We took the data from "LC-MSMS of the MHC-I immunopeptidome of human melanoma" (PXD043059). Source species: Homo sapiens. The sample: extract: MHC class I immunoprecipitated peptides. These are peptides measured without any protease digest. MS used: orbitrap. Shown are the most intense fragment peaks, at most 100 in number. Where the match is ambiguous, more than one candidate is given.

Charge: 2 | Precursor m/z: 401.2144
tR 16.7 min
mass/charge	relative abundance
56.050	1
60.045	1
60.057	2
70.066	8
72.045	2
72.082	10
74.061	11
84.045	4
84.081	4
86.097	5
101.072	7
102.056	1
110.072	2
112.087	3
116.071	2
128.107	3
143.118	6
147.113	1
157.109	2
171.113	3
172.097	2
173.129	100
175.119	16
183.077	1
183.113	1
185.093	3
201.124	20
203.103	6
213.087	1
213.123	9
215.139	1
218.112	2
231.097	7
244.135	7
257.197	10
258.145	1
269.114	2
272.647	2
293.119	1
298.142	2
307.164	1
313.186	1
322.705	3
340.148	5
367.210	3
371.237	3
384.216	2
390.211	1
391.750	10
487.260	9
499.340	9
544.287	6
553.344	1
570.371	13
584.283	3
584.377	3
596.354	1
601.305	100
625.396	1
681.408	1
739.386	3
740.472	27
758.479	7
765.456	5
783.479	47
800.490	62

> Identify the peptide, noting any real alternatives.
TVGGPGSAR (confidence 0.98)

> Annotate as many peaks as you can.
173.129 a(2); 601.305 y(7); 201.124 b(2); 175.119 y(1); 74.061 a(1); 72.082 imm V; 487.260 y(5); 70.066 imm P; 244.135 y(5) 2+; 544.287 y(6); 112.087 imm R-NH3; 584.283 y(7)-NH3; 157.109 y(1)-H2O; 272.647 y(6) 2+; 258.145 b(3); 60.045 imm S; 183.113 b(2)-H2O; 390.211 y(4)